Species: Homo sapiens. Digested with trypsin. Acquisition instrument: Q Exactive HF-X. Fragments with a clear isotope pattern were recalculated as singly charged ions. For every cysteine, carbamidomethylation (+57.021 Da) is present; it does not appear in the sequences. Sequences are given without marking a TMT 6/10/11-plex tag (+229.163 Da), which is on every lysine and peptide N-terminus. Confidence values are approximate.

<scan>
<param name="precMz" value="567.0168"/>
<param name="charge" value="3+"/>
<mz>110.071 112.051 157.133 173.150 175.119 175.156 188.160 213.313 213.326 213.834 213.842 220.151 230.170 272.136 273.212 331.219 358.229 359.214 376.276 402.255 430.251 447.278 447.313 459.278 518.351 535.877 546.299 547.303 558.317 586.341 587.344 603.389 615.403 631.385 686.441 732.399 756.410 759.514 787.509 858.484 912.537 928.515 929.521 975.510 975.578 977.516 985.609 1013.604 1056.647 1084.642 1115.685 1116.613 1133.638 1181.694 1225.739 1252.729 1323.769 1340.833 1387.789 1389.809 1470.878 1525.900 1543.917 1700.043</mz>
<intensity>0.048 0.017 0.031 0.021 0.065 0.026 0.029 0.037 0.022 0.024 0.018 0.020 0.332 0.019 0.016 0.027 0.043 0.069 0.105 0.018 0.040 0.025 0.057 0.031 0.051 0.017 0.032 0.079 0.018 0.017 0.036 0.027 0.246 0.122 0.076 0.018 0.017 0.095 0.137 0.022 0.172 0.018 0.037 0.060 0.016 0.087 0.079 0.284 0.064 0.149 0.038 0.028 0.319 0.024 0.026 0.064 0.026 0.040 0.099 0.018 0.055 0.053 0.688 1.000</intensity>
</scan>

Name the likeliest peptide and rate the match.
EAKPEAPAAK (prob. 99%)

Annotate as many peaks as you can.
230.170	tag ion
331.219	a1
359.214	b1
376.276	y1
402.255	a2
430.251	b2
447.313	y2
518.351	y3
615.403	y4
686.441	y5
759.514	a3
787.509	b3
912.537	y7
985.609	a5
1013.604	b5
1056.647	a6
1084.642	b6
1181.694	b7
1252.729	b8
1323.769	b9
1340.833	y9

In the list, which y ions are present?
y1, y2, y3, y4, y5, y7 and y9.

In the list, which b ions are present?
b1, b2, b3, b5, b6, b7, b8 and b9.